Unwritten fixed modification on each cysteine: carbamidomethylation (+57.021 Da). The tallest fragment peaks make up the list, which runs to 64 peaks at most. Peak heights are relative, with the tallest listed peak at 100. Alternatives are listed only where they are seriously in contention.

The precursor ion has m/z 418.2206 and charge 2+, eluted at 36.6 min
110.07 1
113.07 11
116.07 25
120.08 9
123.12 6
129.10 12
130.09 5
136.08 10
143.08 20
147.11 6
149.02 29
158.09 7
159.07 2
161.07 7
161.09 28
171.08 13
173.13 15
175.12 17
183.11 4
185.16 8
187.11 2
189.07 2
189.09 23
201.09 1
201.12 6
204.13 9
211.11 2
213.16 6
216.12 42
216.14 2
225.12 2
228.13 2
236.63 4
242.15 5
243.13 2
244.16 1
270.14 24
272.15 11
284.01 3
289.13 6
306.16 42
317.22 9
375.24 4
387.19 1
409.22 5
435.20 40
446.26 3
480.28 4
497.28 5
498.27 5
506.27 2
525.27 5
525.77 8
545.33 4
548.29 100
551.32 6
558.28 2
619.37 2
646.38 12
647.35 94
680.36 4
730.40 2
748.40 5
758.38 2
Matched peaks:
y(1) +R: 175.12
y(2) +M: 306.16
y(3) +E: 435.20
y(4) +L: 548.29
y(5) +V: 647.35
y(6) +T: 748.40
b(2) +ST: 189.09
y(1)-NH3: 158.09
y(2)-NH3: 289.13
b(2)-H2O: 171.08
b(3)-H2O: 270.14
a(2): 161.09
parent-H2O^2: 409.22
int(TV-CO): 173.13
int(TV-H2O): 183.11
int(VL-CO): 185.16
int(TV): 201.12
int(VL): 213.16
int(LE-H2O): 225.12
int(LE): 243.13
Match: STVLEMR [near certain, 99%]
Chemical formula: C34H62N10O12S | Mass error: -0.3 ppm | Protein's organism: Homo sapiens | Order not fixed by the main ion series: none

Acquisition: The sample derives from Homo sapiens. Proteins were subjected to digestion with trypsin. Note that fragmentation was by HCD.